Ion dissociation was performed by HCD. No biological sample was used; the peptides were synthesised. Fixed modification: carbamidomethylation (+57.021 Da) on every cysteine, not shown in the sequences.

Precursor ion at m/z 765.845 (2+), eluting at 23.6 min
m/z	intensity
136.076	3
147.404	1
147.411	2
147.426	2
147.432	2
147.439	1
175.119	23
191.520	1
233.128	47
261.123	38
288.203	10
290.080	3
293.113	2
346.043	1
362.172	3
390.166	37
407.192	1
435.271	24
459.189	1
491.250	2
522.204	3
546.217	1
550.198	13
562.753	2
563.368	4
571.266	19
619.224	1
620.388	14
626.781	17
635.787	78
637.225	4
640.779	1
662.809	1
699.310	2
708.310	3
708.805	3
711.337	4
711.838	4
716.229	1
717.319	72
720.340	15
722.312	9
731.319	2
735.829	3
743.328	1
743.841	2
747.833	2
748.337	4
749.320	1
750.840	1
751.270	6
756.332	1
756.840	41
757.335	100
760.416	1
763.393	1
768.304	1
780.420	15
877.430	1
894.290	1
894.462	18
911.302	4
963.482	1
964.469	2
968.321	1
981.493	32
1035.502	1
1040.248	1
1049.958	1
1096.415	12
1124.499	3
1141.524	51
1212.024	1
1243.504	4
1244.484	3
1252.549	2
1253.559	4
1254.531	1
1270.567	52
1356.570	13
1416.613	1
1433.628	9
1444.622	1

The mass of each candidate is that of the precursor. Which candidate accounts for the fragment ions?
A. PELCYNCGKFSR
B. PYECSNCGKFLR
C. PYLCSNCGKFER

The peptide is PYECSNCGKFLR (B). Matched fragment ions of the b and y series: 4 for A, 24 for B and 7 for C.

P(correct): 0.99
Assigned peaks:
136.08  immonium Y
175.12  y1
233.13  a2
261.12  b2
288.20  y2
290.08  internal EC
293.11  internal YE
362.17  a3
390.17  b3
435.27  y3
491.25  y8^2
522.20  a4
550.20  b4
562.75  y9-17^2
563.37  y4
571.27  y9^2
619.22  b5-18
620.39  y5
626.78  y10-18^2
635.79  y10^2
637.23  b5
708.31  y11-18^2
708.81  y11-17^2
717.32  y11^2
751.27  b6
756.84  precursor-18^2
757.34  precursor-17^2
763.39  y6-17
780.42  y6
877.43  y7-17
894.46  y7
911.30  b7
963.48  y8-18
964.47  y8-17
968.32  b8
981.49  y8
1096.42  b9
1124.50  y9-17
1141.52  y9
1252.55  y10-18
1270.57  y10
1356.57  b11
1416.61  y11-17
1433.63  y11